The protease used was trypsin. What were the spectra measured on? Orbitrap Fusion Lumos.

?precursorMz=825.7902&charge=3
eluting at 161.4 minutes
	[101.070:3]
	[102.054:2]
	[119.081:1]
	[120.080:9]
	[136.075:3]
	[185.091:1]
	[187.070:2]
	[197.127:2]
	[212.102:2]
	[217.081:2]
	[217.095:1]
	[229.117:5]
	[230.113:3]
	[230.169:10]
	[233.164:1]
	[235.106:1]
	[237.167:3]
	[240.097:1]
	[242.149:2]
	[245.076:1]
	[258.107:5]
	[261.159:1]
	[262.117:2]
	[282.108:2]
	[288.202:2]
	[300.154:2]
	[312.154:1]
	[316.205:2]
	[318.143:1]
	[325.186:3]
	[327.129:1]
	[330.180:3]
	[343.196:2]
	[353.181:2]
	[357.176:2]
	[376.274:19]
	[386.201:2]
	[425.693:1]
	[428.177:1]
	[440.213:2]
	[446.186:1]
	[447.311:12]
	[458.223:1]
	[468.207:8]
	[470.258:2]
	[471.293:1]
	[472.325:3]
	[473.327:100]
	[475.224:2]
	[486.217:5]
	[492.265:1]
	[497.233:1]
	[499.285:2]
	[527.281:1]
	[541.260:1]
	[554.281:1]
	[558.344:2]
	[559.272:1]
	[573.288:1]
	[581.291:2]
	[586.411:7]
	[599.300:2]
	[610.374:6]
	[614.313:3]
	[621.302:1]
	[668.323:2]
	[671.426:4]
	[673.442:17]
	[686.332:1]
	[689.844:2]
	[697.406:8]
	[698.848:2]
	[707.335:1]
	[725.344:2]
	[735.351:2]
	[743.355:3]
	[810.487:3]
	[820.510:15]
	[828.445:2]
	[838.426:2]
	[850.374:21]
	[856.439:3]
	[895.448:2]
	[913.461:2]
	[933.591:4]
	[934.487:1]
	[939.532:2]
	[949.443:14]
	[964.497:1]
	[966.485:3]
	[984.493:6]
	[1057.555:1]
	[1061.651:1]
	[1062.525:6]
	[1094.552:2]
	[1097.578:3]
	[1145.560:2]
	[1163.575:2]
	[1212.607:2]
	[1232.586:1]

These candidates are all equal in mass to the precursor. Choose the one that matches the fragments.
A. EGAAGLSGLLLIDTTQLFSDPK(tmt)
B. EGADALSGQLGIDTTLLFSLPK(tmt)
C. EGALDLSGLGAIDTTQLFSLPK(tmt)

C, that is, EGALDLSGLGAIDTTQLFSLPK(tmt). b and y ions matched to peaks: 5 for A, 9 for B and 19 for C.

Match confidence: 99%
Peaks accounted for: 101.070 imm(Q) | 102.054 a1 | 120.080 imm(F) | 187.070 b2 | 217.081 int(DT) | 217.095 int(FS-H2O) | 229.117 int(LD) | 230.113 a3 | 230.169 whole tag | 233.164 int(LF-CO) | 235.106 int(FS) | 237.167 y2²⁺ | 240.097 b3-H2O | 242.149 int(QL) | 258.107 b3 | 261.159 int(LF) | 300.154 int(ALD) | 325.186 int(TQL-H2O) | 343.196 int(TQL) | 353.181 b4-H2O | 357.176 int(GALD) | 376.274 y1 | 446.186 int(DTTQ) | 458.223 a5 | 468.207 b5-H2O | 473.327 y2 | 486.217 b5 | 581.291 b6-H2O | 586.411 y3 | 599.300 b6 | 668.323 b7-H2O | 673.442 y4 | 686.332 b7 | 725.344 b8-H2O | 743.355 b8 | 820.510 y5 | 828.445 a9 | 838.426 b9-H2O | 856.439 b9 | 895.448 b10-H2O | 913.461 b10 | 933.591 y6 | 966.485 b11-H2O | 984.493 b11 | 1061.651 y7 | 1097.578 b12 | 1212.607 b13